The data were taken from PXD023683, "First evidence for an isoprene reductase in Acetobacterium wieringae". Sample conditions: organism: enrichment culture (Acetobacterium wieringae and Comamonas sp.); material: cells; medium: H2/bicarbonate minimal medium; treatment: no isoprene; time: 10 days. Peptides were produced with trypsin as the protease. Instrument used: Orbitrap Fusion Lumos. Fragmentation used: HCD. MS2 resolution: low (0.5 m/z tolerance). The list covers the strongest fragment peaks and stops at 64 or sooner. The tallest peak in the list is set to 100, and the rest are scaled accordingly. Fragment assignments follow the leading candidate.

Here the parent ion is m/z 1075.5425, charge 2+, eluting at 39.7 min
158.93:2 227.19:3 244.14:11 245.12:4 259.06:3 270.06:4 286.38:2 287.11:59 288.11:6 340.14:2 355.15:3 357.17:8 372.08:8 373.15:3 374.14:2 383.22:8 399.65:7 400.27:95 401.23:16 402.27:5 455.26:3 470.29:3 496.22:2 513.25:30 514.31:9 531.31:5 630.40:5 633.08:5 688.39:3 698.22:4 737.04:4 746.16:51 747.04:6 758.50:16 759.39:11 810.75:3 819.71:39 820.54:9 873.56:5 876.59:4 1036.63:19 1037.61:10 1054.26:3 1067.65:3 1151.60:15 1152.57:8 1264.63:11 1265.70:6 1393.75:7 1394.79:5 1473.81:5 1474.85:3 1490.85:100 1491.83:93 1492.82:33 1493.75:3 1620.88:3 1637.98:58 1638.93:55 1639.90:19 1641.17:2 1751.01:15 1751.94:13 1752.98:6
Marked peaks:
y(3) +QVR	402.27
y(4) +E	531.31
y(5) +V	630.40
y(6) +K	758.50
y(7) +D	873.56
y(8) +Y	1036.63
y(9) +D	1151.60
y(10) +I	1264.63
y(10)^2+	633.08
y(11) +E	1393.75
y(12) +P	1490.85
y(12)^2+	746.16
y(13) +F	1637.98
y(13)^2+	819.71
y(14) +I	1751.01
b(2) +[Carbamyl]-DQ	287.11
b(3) +L	400.27
b(4) +I	513.25
y(12)-17	1473.81
y(12)-18^2+	737.04
y(13)-17	1620.88
b(2)-17	270.06
b(3)-17	383.22
b(4)-17	496.22
a(2)	259.06
a(3)	372.08
b(3) iso1	401.23
y(8) iso1	1037.61
y(9) iso1	1152.57
y(10) iso1	1265.70
y(11) iso1	1394.79
y(12)-17 iso1	1474.85
y(12) iso1	1491.83
y(13) iso1	1638.93
y(14) iso1	1751.94
Peptide call: [Carbamyl]-DQLIFPEIDYDKVEQVR
Confidence: fair, 80%